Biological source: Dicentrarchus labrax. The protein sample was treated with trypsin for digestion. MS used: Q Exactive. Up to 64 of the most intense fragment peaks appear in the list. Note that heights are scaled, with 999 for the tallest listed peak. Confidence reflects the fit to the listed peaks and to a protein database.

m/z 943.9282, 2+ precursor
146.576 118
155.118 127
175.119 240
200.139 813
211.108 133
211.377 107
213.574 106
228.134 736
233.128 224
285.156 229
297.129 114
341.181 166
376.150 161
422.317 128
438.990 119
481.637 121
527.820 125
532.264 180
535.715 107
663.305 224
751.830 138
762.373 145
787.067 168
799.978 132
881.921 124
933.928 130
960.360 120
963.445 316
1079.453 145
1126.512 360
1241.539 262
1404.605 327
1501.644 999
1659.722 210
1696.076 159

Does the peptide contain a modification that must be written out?
Nope.

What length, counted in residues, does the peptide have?
Peptide length = 16 residues.

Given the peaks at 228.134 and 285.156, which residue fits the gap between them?
Taking the difference yields 57.022, in agreement with glycine (G), residue mass 57.021.

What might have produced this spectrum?
  NLGTPYDYNSVMHYGR, near certain, 99%

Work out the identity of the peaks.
{"175.119": "y1", "200.139": "a2", "211.108": "b2-NH3", "228.134": "b2", "285.156": "b3", "376.150": "int. PYD", "532.264": "y4", "663.305": "y5", "762.373": "y6", "963.445": "y8", "1126.512": "y9", "1241.539": "y10", "1404.605": "y11", "1501.644": "y12", "1659.722": "y14"}